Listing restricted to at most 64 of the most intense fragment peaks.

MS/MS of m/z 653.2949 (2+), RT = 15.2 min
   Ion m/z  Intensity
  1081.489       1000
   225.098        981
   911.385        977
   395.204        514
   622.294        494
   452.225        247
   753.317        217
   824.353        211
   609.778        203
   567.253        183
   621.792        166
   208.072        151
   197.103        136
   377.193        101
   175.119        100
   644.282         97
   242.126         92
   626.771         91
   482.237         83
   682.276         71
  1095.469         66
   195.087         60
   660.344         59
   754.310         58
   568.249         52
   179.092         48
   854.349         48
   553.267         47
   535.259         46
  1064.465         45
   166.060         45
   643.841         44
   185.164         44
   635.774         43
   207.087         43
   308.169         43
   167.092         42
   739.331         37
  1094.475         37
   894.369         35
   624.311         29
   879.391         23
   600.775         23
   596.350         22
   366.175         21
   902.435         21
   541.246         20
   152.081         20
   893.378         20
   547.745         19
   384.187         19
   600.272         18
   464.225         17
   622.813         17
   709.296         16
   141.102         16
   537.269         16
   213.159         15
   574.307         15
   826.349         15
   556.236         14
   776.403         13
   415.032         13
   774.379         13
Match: SHK(+42.01)SAADDYNR
Probability correct: 0.99
Mods: acetylation on K3
Error: +0.5 ppm
Explained intensity: 73%
Protein match: Sorting nexin-6 (SNX6, Q9UNH7)
Position in protein: 237-247
Order taken from the database: Y9-N10
Peaks accounted for: 175.119 y1+ | 197.103 a2+ | 207.087 b2-H2O+ | 225.098 b2+ | 308.169 internal-HK(+42.01) | 377.193 b3-H2O+ | 395.204 b3+ | 452.225 y3+ | 464.225 b4-H2O+ | 482.237 b4+ | 535.259 b5-H2O+ | 541.246 y9++ | 553.267 b5+ | 567.253 y4+ | 600.775 y10-H2O++ | 609.778 y10++ | 624.311 b6+ | 644.282 parent-H2O++ | 682.276 y5+ | 739.331 b7+ | 753.317 y6+ | 824.353 y7+ | 893.378 y8-H2O+ | 911.385 y8+ | 1064.465 y9-NH3+ | 1081.489 y9+

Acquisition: The sample originates from Homo sapiens. Sample details: run type: fraction series; strain: Jurkat; material: cell lysate; extract: ubiquitinated peptides (COFRADIC enrichment); method: Q Exactive. The enzyme used for digestion was trypsin. Fragmentation method: HCD.